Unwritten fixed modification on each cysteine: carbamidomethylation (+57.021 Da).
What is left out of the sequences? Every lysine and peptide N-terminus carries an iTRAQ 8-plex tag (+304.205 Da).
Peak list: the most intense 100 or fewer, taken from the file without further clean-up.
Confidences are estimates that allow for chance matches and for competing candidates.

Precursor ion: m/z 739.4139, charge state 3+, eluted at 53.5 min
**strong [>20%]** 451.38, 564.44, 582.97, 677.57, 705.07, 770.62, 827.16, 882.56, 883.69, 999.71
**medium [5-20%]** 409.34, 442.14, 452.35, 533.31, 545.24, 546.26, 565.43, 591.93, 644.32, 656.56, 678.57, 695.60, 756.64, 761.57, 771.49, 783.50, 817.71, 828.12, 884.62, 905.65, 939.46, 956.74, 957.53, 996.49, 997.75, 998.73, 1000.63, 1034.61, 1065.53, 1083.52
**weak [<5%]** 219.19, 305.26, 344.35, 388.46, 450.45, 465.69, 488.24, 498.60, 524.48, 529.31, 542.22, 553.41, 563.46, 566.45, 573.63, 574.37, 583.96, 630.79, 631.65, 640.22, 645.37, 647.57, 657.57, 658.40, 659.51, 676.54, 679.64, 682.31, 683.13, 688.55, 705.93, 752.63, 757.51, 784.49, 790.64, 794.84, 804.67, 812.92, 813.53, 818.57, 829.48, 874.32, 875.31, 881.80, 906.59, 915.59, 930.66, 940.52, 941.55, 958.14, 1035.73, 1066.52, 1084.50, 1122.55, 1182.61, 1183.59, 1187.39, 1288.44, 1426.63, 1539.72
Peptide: TM(ox)TEVGGSVEDLILK
Confidence: confident, 99%
Other possibilities: n/a
Calculated monoisotopic mass: 2215.2231 Da
Precursor mass error: -1.5 ppm
Bonds covered: 12 of 14
Measured neutral mass: 2215.220 Da
Residues whose order the peaks leave open: T1-M2, T3-E4
Explained peaks: 451.38 y1+, 452.35 y1+ M+1, 533.31 b8-H2O++, 553.41 b2+, 564.44 y2+, 565.43 y2+ M+1, 582.97 b9-H2O++, 591.93 b9++, 656.56 b10++, 677.57 y3+, 678.57 y3+ M+1, 705.07 b11-H2O++, 761.57 b12-H2O++, 770.62 b12++, 783.50 b4+, 784.49 b4+ M+1, 790.64 y4+, 827.16 b13++, 882.56 b5+, 883.69 b14++, 905.65 y5+, 906.59 y5+ M+1, 939.46 b6+, 940.52 b6+ M+1, 996.49 b7+, 1083.52 b8+, 1084.50 b8+ M+1, 1182.61 b9+, 1183.59 b9+ M+1

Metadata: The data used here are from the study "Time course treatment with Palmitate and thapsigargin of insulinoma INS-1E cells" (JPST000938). Species sampled: Rattus rattus. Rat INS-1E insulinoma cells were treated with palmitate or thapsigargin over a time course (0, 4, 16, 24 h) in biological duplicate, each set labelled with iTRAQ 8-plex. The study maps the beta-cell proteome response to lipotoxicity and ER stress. Conditions of this sample: material: INS-1E insulinoma cells; strain: INS-1E. Digest: trypsin. Acquisition details: instrument LTQ Orbitrap Velos, fragmentation CID. Low-resolution MS/MS; allow 0.5 m/z on fragment masses.